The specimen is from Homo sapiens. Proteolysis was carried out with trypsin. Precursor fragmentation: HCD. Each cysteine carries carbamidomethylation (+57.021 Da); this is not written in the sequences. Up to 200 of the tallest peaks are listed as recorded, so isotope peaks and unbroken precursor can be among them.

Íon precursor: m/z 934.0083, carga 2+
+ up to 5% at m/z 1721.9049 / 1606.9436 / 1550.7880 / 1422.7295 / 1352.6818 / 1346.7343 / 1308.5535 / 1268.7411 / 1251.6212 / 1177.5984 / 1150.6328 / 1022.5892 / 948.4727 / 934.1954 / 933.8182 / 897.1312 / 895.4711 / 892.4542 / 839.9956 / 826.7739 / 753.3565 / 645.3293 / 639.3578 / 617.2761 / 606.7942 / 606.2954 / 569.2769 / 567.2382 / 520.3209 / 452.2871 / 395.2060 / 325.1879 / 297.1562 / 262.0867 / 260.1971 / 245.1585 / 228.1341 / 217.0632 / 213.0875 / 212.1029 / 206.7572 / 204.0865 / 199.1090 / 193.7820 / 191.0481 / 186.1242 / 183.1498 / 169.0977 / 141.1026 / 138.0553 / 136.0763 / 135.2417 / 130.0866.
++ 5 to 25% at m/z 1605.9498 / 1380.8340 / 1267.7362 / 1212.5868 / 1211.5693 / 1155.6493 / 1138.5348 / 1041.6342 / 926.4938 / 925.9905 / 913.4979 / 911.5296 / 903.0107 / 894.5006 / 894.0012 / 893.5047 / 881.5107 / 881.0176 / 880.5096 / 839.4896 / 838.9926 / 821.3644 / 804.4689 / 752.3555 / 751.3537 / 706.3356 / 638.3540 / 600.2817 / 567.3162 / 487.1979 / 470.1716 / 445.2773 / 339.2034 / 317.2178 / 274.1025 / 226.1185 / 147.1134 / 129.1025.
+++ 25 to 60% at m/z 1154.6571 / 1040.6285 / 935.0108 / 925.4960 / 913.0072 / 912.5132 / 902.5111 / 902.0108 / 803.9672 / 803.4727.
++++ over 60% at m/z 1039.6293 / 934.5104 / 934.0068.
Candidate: [+43.0058]-M[+15.9949]APQLIDPVRLEQGIK
Est. probability: 99%
Other contenders: -
Monoisotopic mass: 1866.0033 Da | Precursor error: -0.7 ppm | Intensity explained: 70% | Bond coverage: 10 of 15 | Source protein: Zinc finger and BTB domain-containing protein 2 (ZBTB2, Q8N680) | Protein's organism: Homo sapiens | Measured neutral mass: 1866.002 Da
Fragment matches:
129.1025 y_1-H2O+
130.0866 y_1-NH3+
141.1026 int. AP-CO
147.1134 y_1+
169.0977 int. AP
191.0481 b_1+
213.0875 int. DP
226.1185 int. PQ
260.1971 y_2+
262.0867 b_2+
297.1562 int. APQ
317.2178 y_3+
339.2034 int. PQL
445.2773 y_4+
452.2871 int. PQLI
470.1716 b_4-NH3+
487.1979 b_4+
520.3209 y_9++
567.3162 int. PQLID
600.2817 b_5+
638.3540 b_11-H2O++
803.4727 y_14++
803.9672 y_14++ 13C
804.4689 y_14++ 13C2
838.9926 y_15++
839.4896 y_15++ 13C
839.9956 y_15++ 13C2
902.0108 parent-CH4SO++
902.5111 parent-CH4SO++ 13C
903.0107 parent-CH4SO++ 13C2
925.4960 parent-NH3++
925.9905 parent-NH3++ 13C
926.4938 parent-NH3++ 13C2
934.0068 parent++
934.5104 parent++ 13C
935.0108 parent++ 13C2
1022.5892 y_9-NH3+
1039.6293 y_9+
1040.6285 y_9+ 13C
1041.6342 y_9+ 13C2
1154.6571 y_10+
1267.7362 y_11+
1268.7411 y_11+ 13C
1380.8340 y_12+
1422.7295 b_12+
1550.7880 b_13+
1605.9498 y_14+
1606.9436 y_14+ 13C